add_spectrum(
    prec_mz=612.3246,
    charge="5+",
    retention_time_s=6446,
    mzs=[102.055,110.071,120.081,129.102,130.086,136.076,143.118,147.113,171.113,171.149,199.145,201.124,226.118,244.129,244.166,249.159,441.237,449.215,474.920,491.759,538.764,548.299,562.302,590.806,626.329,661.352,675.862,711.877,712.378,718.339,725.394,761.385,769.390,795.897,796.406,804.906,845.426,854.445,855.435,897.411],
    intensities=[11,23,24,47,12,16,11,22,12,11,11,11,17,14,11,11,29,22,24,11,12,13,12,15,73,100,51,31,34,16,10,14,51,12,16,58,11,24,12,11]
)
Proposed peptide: DKVTC(cam)VGHIIGAVVADTPEHTQRAAQGVK
Conf.: strong
Mods: carbamidomethylation on C5 | Elemental formula: C130H217N41O42S | Calculated monoisotopic mass: 3056.5826 Da | Bonds covered: 12 of 28 | Source protein: Xanthine dehydrogenase/oxidase (XDH, P47989) | Protein positions: 659-687 | Protein's organism: Homo sapiens
Annotation: 147.113 is y(1), 548.299 is y(10) 2+, 661.352 is y(12) 2+, 441.237 is y(12) 3+, 711.877 is y(13) 2+, 474.920 is y(13) 3+, 769.390 is y(14) 2+, 804.906 is y(15) 2+, 854.445 is y(16) 2+, 244.129 is b(2), 449.215 is b(8) 2+, 562.302 is b(10) 2+, 590.806 is b(11) 2+, 626.329 is b(12) 2+, 675.862 is b(13) 2+, 725.394 is b(14) 2+, 129.102 is y(1)-H2O, 130.086 is y(1)-NH3, 795.897 is y(15)-H2O 2+, 845.426 is y(16)-H2O 2+, 226.118 is b(2)-H2O, 143.118 is int(IG-CO), 171.113 is int(IG), 171.149 is int(VV-CO), 199.145 is int(VV), 201.124 is int(VT), 102.055 is imm E, 110.071 is imm H, 712.378 is y(13) 2+ M+1, 796.406 is y(15)-H2O 2+ M+1

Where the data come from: The biological source of the sample is Homo sapiens. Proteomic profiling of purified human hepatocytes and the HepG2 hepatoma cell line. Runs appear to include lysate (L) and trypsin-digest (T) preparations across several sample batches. Sample conditions: method: Q Exactive, LC-MS/MS. Digestion was done with trypsin. The spectra were recorded with HCD fragmentation.